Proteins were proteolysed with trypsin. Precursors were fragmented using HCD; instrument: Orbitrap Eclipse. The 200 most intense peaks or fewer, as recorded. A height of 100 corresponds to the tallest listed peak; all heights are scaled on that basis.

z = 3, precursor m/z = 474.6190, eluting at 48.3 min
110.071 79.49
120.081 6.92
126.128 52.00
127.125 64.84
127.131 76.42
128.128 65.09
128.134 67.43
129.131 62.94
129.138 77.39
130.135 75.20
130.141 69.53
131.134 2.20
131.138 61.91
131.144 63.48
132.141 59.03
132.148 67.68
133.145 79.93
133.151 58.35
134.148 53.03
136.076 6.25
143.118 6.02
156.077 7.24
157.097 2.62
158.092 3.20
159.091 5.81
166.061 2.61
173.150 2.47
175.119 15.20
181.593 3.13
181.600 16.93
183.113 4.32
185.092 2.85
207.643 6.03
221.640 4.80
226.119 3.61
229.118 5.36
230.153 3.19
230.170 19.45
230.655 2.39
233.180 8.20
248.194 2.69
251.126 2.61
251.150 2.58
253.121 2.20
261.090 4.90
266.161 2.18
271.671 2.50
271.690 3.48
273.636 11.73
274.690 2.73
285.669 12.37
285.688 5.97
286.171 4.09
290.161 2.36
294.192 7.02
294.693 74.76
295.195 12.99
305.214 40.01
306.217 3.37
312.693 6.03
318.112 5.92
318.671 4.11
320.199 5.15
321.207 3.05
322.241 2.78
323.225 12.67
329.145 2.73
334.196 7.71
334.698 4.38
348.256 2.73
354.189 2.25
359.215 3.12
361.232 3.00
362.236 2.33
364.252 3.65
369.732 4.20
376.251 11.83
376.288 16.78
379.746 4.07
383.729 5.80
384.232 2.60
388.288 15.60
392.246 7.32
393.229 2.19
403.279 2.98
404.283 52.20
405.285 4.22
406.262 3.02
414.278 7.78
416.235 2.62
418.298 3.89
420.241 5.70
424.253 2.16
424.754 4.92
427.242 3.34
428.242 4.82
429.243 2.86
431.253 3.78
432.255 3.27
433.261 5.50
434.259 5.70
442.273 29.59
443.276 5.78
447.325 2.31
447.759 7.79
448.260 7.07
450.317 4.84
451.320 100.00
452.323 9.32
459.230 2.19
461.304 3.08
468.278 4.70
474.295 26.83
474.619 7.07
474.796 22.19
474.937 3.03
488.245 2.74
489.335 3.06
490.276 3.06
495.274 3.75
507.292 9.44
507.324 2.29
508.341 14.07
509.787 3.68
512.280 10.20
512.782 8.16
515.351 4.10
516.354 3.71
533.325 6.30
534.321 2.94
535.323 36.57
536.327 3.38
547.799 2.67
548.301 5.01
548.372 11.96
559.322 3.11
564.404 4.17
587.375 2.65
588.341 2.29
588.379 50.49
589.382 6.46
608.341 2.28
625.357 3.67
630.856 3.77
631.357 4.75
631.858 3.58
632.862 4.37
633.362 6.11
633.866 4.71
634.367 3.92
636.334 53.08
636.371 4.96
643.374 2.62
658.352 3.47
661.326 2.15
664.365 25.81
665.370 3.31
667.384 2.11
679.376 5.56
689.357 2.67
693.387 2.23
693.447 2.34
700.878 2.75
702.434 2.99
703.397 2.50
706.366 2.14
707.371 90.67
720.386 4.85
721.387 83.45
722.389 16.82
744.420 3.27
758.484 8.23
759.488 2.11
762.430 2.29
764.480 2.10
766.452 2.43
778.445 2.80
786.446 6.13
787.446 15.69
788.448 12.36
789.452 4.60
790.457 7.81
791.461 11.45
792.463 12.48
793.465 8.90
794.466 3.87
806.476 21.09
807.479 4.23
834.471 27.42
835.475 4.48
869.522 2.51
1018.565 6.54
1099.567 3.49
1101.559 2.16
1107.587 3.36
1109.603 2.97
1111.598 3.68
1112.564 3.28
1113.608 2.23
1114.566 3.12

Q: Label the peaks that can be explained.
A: 451.320: y1; 588.379: y2; 294.693: y2²⁺; 758.484: y4; 379.746: y4²⁺; 1018.565: y6; 509.787: y6²⁺; 404.283: b1; 535.323: b2; 664.365: b3; 721.387: b4; 834.471: b5; 869.522: y5-H2O; 376.288: a1; 507.324: a2; 636.371: a3; 806.476: a5; 474.619: precursor³⁺; 251.150: internal IH; 261.090: internal ME; 318.112: internal MEG; 110.071: immonium H; 305.214: intact tag; 126.128: reporter; 127.125: reporter; 127.131: reporter; 128.128: reporter; 128.134: reporter; 129.131: reporter; 129.138: reporter; 130.135: reporter; 130.141: reporter; 131.134: reporter; 131.138: reporter; 131.144: reporter; 132.141: reporter; 132.148: reporter; 133.145: reporter; 133.151: reporter; 134.148: reporter; 295.195: y2²⁺ M+1; 306.217: intact tag M+1; 405.285: b1 M+1; 452.323: y1 M+1; 536.327: b2 M+1; 589.382: y2 M+1; 665.370: b3 M+1; 722.389: b4 M+1; 759.488: y4 M+1; 807.479: a5 M+1; 835.475: b5 M+1

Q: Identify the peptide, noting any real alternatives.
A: (+304.21)-VMEGIHK(+304.21) (very strong, 98%)

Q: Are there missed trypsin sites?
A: None present.